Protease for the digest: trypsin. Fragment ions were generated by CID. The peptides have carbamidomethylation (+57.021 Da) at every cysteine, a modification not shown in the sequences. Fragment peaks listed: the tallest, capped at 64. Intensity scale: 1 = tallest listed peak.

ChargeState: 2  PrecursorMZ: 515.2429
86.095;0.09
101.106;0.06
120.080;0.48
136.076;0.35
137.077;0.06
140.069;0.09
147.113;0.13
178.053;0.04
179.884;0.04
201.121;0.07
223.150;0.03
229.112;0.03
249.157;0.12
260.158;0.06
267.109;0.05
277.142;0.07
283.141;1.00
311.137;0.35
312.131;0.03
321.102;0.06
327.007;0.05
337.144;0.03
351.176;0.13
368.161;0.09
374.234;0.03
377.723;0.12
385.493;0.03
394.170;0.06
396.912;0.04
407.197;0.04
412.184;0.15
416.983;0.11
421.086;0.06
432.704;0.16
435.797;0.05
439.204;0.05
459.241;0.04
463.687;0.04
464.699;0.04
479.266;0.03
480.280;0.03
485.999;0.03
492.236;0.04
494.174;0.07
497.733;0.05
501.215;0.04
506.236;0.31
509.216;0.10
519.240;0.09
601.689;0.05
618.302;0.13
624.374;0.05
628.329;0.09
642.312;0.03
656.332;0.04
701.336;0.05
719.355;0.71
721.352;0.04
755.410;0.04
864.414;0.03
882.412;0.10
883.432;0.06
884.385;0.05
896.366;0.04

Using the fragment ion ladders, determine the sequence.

Taking the precursor at m/z 515.2429 with its charge of 2+, we get a neutral mass of 1028.471 Da.

From the C-terminus, the y series, with water plus one proton (19.018) as its origin:
y1 147.113: +128.095 = K
y? 519.240: +372.127 = residues left unassigned
y? 618.302: +99.062 = V
y? 719.355: +101.053 = T
y? 882.412: +163.057 = Y
Taking the last y ion from MH+ leaves 147.07 = F

Reading from the N-terminal end, the b series starts at a proton (1.007):
b2 311.137: +310.130 = maybe F + Y; order not shown
b3 412.184: +101.047 = T

These steps get as far as FYTV[gap 372.127]K, leaving the gaps open.

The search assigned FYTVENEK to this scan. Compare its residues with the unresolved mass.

- ENE: calculated 372.128, observed 372.127
Total: 1028.481 Da calculated, 1028.471 Da from the precursor.

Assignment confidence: probable
Peak labels:
101.11	immonium K
120.08	immonium F
136.08	immonium Y
147.11	y1
201.12	TV internal
283.14	a2
311.14	b2
351.18	y6-H2O 2+
394.17	b3-H2O
412.18	b3
432.70	y7-H2O 2+
506.24	precursor-H2O 2+
519.24	y4
618.30	y5
701.34	y6-H2O
719.36	y6
864.41	y7-H2O
882.41	y7